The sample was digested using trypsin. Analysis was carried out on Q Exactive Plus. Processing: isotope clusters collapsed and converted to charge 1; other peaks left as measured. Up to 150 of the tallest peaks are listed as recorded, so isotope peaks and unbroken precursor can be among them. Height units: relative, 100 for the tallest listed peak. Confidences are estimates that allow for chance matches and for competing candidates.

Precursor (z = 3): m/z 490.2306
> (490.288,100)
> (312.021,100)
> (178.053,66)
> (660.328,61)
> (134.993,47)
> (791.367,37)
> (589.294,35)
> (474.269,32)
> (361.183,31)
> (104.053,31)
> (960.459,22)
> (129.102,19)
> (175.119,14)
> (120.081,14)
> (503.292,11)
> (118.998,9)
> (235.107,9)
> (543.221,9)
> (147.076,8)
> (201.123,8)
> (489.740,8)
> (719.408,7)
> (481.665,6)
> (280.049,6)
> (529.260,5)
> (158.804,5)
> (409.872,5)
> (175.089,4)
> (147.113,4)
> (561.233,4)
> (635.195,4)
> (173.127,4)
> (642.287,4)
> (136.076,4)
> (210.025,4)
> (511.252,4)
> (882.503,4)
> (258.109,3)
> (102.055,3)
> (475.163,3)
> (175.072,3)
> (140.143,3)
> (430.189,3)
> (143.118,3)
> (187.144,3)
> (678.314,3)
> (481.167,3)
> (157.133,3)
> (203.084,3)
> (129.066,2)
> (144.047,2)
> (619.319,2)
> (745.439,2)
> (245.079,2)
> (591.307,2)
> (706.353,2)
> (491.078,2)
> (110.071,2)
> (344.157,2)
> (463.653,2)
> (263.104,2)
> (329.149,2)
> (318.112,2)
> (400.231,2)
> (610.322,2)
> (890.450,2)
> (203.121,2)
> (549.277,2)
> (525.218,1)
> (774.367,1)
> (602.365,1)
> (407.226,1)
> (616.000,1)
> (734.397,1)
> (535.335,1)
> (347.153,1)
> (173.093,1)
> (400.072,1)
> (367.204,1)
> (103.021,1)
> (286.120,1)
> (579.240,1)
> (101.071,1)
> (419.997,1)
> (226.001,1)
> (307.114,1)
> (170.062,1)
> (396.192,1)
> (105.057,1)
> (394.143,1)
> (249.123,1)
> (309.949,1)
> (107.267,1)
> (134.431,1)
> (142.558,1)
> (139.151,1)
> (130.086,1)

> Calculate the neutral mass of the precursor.
Subtract 1.00728 from the m/z and multiply the result by 3: 1467.670 Da.

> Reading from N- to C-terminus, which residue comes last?
R, arginine.

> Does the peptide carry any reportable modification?
No, none.

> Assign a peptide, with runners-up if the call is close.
{"SSTAMTVMADLGER": "99%"}

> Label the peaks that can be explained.
175.119: y1+ | 361.183: y3+ | 474.269: y4+ | 589.294: y5+ | 660.328: y6+ | 791.367: y7+ | 396.192: y7++ | 890.450: y8+ | 175.072: b2+ | 347.153: b4+ | 579.240: b6+ | 678.314: b7+ | 344.157: y3-NH3+ | 258.109: b3-H2O+ | 329.149: b4-H2O+ | 561.233: b6-H2O+ | 147.076: a2+ | 318.112: int. MAD | 102.055: imm(E) | 104.053: imm(M) | 105.057: imm(M) isotope

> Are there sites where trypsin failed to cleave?
No.

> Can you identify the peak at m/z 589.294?
m/z: 589.294 | Ion: y5+ | Description: the last 5 residues (DLGER), charge 1+